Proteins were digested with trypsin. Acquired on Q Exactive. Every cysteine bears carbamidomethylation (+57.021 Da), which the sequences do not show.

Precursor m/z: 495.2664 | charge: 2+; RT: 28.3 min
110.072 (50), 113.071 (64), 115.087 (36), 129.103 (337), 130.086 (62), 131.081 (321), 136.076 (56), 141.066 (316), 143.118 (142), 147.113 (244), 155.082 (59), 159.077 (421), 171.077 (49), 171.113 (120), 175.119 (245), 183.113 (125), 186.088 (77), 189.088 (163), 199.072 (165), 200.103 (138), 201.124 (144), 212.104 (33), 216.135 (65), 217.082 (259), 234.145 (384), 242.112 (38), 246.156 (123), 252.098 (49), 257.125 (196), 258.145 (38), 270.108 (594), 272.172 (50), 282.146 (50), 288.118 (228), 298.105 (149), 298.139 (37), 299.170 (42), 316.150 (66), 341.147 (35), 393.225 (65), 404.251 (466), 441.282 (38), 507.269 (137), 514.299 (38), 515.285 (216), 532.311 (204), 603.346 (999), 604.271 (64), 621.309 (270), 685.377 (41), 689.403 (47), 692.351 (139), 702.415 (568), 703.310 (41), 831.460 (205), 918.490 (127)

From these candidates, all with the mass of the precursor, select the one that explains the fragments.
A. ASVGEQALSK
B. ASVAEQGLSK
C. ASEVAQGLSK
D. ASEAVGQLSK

(C)

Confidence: 0.99
Peak assignments:
129.103 y1-18
130.086 y1-17
131.081 a2
141.066 b2-18
143.118 internal VA-28
147.113 y1
159.077 b2
171.113 internal VA
183.113 internal LS-18
186.088 internal QG
189.088 internal SE-28
199.072 internal SE-18
200.103 internal AQ
201.124 internal LS
216.135 y2-18
217.082 internal SE
234.145 y2
257.125 internal AQG
258.145 y5-17^2+
270.108 b3-18
288.118 b3
298.139 internal SEV-18
299.170 internal VAQ
316.150 internal SEV
404.251 y4
514.299 y5-18
515.285 y5-17
532.311 y5
603.346 y6
702.415 y7
831.460 y8
918.490 y9